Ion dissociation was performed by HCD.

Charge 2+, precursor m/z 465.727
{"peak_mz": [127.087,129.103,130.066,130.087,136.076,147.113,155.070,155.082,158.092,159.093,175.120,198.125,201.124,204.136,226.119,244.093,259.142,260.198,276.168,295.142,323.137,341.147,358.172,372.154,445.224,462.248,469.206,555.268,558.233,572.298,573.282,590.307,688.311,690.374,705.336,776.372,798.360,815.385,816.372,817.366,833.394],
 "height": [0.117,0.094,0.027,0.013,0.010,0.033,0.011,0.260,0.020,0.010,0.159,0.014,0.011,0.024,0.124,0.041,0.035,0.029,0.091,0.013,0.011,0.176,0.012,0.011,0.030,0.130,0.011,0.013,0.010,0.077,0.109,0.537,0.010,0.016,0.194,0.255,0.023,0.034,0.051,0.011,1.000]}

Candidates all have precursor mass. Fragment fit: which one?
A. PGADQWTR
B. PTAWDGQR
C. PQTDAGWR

PGADQWTR, labeled A.

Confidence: near certain
Marked peaks: 175.120 (y1); 276.168 (y2); 462.248 (y3); 590.307 (y4); 705.336 (y5); 776.372 (y6); 833.394 (y7); 155.082 (b2); 226.119 (b3); 341.147 (b4); 469.206 (b5); 158.092 (y1-NH3); 259.142 (y2-NH3); 445.224 (y3-NH3); 572.298 (y4-H2O); 573.282 (y4-NH3); 688.311 (y5-NH3); 815.385 (y7-H2O); 816.372 (y7-NH3); 323.137 (b4-H2O); 127.087 (a2); 198.125 (a3); 244.093 (int(DQ)); 372.154 (int(GADQ)); 159.093 (imm(W))